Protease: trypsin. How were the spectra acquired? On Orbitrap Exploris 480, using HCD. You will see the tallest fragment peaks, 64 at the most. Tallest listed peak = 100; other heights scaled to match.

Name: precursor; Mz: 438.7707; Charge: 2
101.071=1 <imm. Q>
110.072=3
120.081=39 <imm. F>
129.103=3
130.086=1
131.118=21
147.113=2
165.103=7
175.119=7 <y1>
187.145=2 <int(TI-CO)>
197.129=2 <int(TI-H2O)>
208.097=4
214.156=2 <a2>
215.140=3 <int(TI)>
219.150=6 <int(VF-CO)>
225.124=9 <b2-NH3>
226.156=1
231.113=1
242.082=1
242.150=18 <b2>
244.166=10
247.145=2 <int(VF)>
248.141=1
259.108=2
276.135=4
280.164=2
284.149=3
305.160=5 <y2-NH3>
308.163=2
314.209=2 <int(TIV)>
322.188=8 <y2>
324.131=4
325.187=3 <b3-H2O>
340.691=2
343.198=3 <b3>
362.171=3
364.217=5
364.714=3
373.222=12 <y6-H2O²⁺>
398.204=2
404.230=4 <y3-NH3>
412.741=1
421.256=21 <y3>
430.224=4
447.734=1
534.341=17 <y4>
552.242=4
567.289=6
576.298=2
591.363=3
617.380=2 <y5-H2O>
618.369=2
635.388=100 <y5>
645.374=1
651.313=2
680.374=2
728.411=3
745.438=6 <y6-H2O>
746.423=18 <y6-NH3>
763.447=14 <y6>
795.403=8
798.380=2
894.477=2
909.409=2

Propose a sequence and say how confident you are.
LQTIVFR, very high, 99%

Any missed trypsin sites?
Zero.